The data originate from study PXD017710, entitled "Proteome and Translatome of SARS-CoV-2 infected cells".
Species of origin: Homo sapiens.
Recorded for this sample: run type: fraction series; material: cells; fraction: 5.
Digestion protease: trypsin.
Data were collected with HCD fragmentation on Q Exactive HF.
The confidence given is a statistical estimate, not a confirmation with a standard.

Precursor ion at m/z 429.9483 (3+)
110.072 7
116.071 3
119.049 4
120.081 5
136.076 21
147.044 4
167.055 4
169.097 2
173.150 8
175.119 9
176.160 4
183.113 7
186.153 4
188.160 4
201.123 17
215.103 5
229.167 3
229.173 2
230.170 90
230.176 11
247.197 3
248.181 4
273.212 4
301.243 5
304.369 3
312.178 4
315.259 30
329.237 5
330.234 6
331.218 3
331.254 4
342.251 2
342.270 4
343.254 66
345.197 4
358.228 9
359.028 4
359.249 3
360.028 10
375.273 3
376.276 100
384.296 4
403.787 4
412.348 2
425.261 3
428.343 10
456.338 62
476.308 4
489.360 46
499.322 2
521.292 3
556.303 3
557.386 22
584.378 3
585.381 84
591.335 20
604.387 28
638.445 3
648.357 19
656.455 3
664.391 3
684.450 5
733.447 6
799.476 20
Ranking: {"[TMT6plex]-ILEVDLK[TMT6plex]": "50%", "[TMT6plex]-LLEVDLK[TMT6plex]": "50%"}
Mass alone cannot separate the I and L versions.
Observed mass: 1286.823 Da
Marked peaks (top candidate): 376.276 [y1], 489.360 [y2], 604.387 [y3], 343.254 [b1], 456.338 [b2], 585.381 [b3], 684.450 [b4], 799.476 [b5], 359.249 [y1-17], 315.259 [a1], 428.343 [a2], 557.386 [a3], 656.455 [a4], 215.103 [VD internal], 230.170 [whole tag]